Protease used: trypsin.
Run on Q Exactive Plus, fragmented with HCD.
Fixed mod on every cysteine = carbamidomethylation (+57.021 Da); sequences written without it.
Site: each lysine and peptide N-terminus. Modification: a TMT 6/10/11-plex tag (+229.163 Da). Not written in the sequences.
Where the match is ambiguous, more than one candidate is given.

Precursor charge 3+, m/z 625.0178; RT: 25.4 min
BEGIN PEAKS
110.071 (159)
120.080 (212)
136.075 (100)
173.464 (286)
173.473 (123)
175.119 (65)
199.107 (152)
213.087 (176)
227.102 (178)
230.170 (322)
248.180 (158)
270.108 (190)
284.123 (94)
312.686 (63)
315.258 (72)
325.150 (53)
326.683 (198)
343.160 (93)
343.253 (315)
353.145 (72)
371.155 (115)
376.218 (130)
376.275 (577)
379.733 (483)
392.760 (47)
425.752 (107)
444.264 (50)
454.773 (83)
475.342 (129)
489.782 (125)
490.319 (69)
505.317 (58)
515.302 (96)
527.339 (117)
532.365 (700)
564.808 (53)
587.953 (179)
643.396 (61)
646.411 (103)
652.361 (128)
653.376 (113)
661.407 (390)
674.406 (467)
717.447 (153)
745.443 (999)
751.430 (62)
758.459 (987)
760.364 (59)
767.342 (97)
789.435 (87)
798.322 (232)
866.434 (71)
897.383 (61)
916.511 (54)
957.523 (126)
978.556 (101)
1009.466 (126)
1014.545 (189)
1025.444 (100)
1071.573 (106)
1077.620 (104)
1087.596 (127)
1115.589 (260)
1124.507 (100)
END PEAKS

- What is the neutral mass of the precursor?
  Neutral mass: 1872.032 Da; formula: (m/z − 1.00728) × 3.

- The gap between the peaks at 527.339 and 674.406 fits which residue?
  The observed gap, 147.067, agrees with the residue mass of phenylalanine (F), 147.068.

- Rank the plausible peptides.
  LPSFAPDGTPEGVK
Reliability: confident, 99%

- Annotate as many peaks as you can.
  imm(F) 120.080
internal TP 199.107
internal PD 213.087
internal PE 227.102
tag ion 230.170
internal PDG 270.108
internal APD 284.123
a1 315.258
b1 343.253
internal PDGT 371.155
y1 376.275
y5++ 379.733
y2 475.342
b3 527.339
y3 532.365
y9++ 564.808
y4-H2O 643.396
a4 646.411
y4 661.407
b4 674.406
a5 717.447
b5 745.443
y5 758.459
b7 957.523
b8 1014.545
a9 1087.596
b9 1115.589

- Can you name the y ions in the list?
  y1, y2, y3, y4, y5 and y9.

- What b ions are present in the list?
  b1, b3, b4, b5, b7, b8 and b9.